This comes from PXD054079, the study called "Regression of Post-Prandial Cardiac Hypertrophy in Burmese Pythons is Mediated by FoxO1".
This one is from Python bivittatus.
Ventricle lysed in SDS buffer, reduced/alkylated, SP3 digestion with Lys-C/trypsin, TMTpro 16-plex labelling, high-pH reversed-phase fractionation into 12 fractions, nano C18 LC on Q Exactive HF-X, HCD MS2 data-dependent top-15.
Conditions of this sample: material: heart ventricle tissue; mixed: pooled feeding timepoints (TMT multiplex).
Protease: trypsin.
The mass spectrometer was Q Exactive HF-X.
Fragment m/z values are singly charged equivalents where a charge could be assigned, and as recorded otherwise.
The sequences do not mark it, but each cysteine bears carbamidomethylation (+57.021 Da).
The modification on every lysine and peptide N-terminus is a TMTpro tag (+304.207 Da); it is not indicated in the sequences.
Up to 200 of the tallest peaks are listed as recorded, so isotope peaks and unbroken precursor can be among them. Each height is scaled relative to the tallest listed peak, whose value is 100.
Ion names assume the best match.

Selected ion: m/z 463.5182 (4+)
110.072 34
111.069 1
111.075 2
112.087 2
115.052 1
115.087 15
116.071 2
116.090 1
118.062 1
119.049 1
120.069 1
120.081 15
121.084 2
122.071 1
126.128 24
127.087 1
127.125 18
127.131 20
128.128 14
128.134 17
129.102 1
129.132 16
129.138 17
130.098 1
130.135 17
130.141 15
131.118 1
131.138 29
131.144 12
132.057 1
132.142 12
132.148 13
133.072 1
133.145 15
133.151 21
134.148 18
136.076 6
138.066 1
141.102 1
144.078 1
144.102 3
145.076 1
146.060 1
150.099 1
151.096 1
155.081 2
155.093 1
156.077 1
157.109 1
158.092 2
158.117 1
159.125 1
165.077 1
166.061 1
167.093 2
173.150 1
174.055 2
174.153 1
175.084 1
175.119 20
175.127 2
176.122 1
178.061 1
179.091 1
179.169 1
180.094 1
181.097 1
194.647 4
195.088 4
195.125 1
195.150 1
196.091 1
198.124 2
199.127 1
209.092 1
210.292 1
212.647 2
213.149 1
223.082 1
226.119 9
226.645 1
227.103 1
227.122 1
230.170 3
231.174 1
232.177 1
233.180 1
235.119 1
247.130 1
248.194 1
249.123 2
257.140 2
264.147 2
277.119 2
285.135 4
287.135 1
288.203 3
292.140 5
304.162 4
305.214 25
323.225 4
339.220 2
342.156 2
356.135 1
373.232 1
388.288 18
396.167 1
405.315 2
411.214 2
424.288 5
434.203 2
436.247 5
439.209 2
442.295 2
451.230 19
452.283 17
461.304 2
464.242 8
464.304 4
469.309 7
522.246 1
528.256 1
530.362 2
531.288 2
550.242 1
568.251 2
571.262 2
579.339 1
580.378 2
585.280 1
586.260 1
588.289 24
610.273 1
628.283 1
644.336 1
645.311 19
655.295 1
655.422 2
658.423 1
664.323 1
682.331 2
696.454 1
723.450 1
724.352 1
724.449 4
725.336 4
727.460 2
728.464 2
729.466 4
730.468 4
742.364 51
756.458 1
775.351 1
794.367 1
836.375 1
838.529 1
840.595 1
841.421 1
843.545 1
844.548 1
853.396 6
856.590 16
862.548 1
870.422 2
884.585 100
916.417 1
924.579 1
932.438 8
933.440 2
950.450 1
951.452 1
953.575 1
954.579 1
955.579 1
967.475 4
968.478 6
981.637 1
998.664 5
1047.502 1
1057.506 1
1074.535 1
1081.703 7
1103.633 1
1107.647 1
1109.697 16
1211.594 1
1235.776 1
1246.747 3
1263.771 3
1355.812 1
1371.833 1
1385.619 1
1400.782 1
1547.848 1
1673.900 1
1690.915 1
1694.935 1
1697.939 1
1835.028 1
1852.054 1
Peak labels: 110.072 = immonium H, 111.075 = immonium H+i, 112.087 = immonium R-NH3, 120.081 = immonium F, 121.084 = immonium F+i, 126.128 = tag reporter, 127.087 = internal PG-CO, 127.125 = tag reporter, 127.131 = tag reporter, 128.128 = tag reporter, 128.134 = tag reporter, 129.132 = tag reporter, 129.138 = tag reporter, 130.135 = tag reporter, 130.141 = tag reporter, 131.138 = tag reporter, 131.144 = tag reporter, 132.142 = tag reporter, 132.148 = tag reporter, 133.145 = tag reporter, 133.151 = tag reporter, 134.148 = tag reporter, 155.081 = internal PG, 157.109 = y1-H2O, 158.092 = y1-NH3, 167.093 = internal GH-CO, 175.119 = y1, 176.122 = y1+i, 195.088 = internal GH, 196.091 = internal GH+i, 226.119 = y3^2, 249.123 = internal FE-CO, 257.140 = internal HF-CO, 277.119 = internal FE, 285.135 = internal HF, 287.135 = y2-NH3, 292.140 = internal PGH, 304.162 = y2, 305.214 = whole tag, 342.156 = internal GHF, 424.288 = a1, 434.203 = y3-NH3, 439.209 = internal PGHF, 451.230 = y3, 452.283 = b1, 530.362 = internal KP, 568.251 = internal PGHFE, 571.262 = y4-NH3, 588.289 = y4, 628.283 = y5-NH3, 645.311 = y5, 658.423 = internal KPQ, 664.323 = internal PQPGHF, 724.352 = y6-H2O, 725.336 = y6-NH3, 742.364 = y6, 853.396 = y7-NH3, 856.590 = a2, 870.422 = y7, 884.585 = b2, 950.450 = y8-NH3, 967.475 = y8, 981.637 = b3, 1081.703 = a4, 1109.697 = b4, 1235.776 = a6, 1246.747 = b6-NH3, 1263.771 = b6
Match: FKPQPGHFER [0.99]
Mods: only the fixed ones
Bonds covered: 9 of 9
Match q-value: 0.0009
Protein match: Sorting and assembly machinery component 50 homolog (SAMM50, A0A9F2KV54)
Position in protein: 177-186
Protein's organism: Python bivittatus
Precursor neutral mass: 1850.044 Da
Cleavage: one end was not made by the enzyme